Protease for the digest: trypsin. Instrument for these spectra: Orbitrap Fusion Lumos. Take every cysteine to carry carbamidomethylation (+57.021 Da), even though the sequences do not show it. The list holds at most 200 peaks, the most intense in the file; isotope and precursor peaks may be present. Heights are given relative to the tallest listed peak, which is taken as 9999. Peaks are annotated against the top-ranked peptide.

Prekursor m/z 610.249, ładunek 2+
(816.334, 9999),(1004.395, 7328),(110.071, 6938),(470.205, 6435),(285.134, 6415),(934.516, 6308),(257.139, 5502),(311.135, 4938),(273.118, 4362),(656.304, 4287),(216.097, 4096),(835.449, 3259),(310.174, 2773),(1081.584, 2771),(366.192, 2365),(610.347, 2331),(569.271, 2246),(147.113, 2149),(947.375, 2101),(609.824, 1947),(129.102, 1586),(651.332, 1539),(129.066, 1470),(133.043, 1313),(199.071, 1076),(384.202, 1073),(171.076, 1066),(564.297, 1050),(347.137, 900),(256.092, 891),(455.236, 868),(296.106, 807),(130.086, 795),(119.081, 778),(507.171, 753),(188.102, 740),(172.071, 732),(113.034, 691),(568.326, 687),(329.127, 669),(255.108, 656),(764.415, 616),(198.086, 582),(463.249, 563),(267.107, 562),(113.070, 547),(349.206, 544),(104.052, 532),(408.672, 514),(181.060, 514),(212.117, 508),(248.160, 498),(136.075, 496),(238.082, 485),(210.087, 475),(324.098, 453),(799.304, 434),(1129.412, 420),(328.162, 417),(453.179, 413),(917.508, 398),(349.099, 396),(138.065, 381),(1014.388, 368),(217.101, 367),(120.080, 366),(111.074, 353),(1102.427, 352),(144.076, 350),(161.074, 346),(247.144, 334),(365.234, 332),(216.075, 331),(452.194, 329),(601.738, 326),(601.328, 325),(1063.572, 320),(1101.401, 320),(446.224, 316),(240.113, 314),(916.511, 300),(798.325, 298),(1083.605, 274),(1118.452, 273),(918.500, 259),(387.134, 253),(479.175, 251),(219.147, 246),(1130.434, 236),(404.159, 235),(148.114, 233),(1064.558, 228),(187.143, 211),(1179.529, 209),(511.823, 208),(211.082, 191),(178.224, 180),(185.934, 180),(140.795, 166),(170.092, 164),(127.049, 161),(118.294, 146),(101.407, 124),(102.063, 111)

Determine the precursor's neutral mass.
1218.483 Da, which is the difference m/z − 1.00728 multiplied by 2.

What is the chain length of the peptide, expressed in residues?
Residues: 10.

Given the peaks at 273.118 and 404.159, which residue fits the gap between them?
The gap amounts to 131.041; the matching residue is methionine (M) at residue mass 131.040.

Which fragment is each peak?
816.334 is y6, 1004.395 is y8, 470.205 is y3, 273.118 is b3, 656.304 is y5, 216.097 is b2, 310.174 is y2, 569.271 is y4, 147.113 is y1, 947.375 is y7, 129.102 is y1-H2O, 133.043 is imm(C(cam)), 199.071 is b2-NH3, 347.137 is int CSV, 256.092 is b3-NH3, 296.106 is int CY-CO, 130.086 is y1-NH3, 188.102 is a2, 172.071 is int NG, 329.127 is int CSV-H2O, 255.108 is b3-H2O, 198.086 is b2-H2O, 104.052 is imm(M), 408.672 is y6++, 136.075 is imm(Y), 324.098 is int CY, 799.304 is y6-NH3, 453.179 is y3-NH3, 349.099 is int GMC, 217.101 is b2 iso1, 144.076 is int NG-CO, 452.194 is y3-H2O, 601.738 is precursor-NH3++, 798.325 is y6-H2O, 387.134 is b4-NH3, 404.159 is b4, 148.114 is y1 iso1

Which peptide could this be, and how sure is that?
TNGMCSVCYK
P(correct): 99%